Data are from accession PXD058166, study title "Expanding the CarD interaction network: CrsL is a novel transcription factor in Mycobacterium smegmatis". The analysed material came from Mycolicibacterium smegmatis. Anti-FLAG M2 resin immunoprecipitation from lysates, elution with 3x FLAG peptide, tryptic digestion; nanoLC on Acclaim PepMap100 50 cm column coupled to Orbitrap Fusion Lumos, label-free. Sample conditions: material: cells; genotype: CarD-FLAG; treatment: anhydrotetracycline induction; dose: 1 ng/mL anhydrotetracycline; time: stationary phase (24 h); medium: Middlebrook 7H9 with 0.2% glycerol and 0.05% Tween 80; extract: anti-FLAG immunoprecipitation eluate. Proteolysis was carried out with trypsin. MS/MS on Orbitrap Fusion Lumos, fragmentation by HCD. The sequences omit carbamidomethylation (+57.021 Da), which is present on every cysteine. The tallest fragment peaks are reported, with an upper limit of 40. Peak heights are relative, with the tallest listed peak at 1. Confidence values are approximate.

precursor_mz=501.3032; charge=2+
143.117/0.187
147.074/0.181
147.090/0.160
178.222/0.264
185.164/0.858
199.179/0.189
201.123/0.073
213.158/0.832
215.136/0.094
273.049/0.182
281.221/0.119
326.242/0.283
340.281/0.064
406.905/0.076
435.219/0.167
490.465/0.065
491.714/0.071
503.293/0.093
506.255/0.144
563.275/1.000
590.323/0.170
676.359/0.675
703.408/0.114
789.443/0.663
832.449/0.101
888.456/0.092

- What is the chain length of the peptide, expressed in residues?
  Residue count: 11.

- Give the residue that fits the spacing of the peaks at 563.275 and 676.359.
  That is a gap of 113.084, so it matches leucine or isoleucine (L/I) (residue mass 113.084).

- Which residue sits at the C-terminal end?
  It is lysine (K).

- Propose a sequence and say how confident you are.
  VLLLGASGSGK (confident)

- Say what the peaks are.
  - y5, 435.22
- y6, 506.26
- y7, 563.28
- y8, 676.36
- y9, 789.44
- b2, 213.16
- b3, 326.24
- a2, 185.16